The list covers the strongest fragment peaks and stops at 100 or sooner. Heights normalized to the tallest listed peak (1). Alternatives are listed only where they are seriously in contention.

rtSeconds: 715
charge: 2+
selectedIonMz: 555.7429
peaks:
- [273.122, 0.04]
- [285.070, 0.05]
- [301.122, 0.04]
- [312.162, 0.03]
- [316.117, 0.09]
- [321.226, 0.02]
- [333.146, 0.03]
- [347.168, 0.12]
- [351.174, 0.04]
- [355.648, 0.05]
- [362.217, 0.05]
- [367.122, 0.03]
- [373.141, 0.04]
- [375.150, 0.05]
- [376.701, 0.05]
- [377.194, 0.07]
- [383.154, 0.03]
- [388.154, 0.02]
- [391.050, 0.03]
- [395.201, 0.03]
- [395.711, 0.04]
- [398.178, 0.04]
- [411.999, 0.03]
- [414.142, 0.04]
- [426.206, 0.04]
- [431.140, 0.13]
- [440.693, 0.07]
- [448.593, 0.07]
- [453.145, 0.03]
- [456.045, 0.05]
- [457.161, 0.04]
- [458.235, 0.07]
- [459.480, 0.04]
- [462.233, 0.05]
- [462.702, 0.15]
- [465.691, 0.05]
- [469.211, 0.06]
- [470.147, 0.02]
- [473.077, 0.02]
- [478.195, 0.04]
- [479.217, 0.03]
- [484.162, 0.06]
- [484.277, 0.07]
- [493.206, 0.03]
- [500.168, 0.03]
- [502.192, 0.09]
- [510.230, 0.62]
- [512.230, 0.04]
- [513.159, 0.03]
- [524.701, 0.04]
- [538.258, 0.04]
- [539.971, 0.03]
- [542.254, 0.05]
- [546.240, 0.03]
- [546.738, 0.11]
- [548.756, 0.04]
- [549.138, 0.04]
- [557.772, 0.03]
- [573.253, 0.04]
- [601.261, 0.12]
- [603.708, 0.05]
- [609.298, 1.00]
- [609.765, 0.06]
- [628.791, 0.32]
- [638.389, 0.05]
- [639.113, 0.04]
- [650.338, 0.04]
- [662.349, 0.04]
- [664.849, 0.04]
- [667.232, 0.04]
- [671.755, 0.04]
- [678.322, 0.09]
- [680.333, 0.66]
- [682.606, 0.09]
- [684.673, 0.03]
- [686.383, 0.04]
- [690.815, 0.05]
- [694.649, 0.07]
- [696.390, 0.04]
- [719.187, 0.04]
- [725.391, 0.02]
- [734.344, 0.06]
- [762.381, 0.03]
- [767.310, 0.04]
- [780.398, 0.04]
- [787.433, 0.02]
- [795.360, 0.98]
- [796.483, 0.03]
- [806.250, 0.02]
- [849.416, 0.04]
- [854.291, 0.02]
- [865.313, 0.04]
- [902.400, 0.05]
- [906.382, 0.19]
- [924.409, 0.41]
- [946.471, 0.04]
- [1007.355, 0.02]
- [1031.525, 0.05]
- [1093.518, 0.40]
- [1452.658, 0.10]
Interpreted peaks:
y_3 347.168
y_4 510.230
y_5 609.298
y_6 680.333
y_7 795.360
y_7²⁺ 398.178
y_8 924.409
y_8²⁺ 462.702
b_3 316.117
b_4 431.140
y_2-NH3 273.122
y_4-NH3 493.206
y_8-H2O 906.382
b_5-H2O 484.162
p-H2O²⁺ 546.738
YGR internal 377.194
First choice: DAEDAVYGRD
Estimated confidence: 99%
Precursor error: +7.8 ppm; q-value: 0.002; Protein match: Serine/arginine-rich splicing factor 1 (SRSF1, Q07955); Residues: 66-75; Protein's organism: Homo sapiens

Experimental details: Organisms in this study: Caenorhabditis elegans and Homo sapiens. Cleavage enzyme: trypsin. Measured on timsTOF Pro.